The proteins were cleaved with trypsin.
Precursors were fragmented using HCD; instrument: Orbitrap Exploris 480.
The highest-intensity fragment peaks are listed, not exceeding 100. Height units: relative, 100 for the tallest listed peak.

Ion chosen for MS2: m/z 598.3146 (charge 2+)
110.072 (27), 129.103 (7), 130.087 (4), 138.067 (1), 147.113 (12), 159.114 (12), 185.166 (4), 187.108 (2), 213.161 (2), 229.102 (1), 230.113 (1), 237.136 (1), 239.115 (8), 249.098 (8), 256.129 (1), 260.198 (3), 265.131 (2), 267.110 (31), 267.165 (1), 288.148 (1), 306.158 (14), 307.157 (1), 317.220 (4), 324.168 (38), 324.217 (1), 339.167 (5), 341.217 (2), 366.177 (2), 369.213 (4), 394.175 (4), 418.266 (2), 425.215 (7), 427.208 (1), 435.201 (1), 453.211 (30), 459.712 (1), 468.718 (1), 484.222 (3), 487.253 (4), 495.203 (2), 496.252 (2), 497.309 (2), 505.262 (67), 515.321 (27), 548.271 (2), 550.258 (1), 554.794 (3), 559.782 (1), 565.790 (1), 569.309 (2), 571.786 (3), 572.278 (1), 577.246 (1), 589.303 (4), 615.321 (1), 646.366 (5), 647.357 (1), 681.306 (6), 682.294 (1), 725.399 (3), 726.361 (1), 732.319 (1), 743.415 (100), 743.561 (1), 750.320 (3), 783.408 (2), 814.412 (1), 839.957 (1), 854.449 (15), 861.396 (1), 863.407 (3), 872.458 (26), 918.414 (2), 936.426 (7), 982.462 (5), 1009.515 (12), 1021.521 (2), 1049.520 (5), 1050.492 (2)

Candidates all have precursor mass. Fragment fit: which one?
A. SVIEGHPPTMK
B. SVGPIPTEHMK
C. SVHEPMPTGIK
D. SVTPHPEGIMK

C.

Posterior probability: 0.99
Marked peaks: imm H 110.072, y1-H2O 129.103, y1-NH3 130.087, y1 147.113, a2 159.114, b2 187.108, internal PM 229.102, internal VH 237.136, internal HE-CO 239.115, internal HE-H2O 249.098, internal PTG 256.129, y2 260.198, internal HE 267.110, b3-H2O 306.158, y3 317.220, b3 324.168, internal VHE 366.177, internal PTGI 369.213, y4 418.266, a4 425.215, b4-H2O 435.201, b4 453.211, b9-H2O^2 459.712, b9^2 468.718, internal PMPTG 484.222, internal HEPM 495.203, y9-H2O^2 496.252, y5-H2O 497.309, y9^2 505.262, y5 515.321, b5 550.258, y10^2 554.794, p-H2O^2 589.303, y6 646.366, b6 681.306, y7-H2O 725.399, y7 743.415, y8-H2O 854.449, b8-H2O 861.396, y8 872.458, b9-H2O 918.414, b9 936.426, y9 1009.515, a10 1021.521, b10 1049.520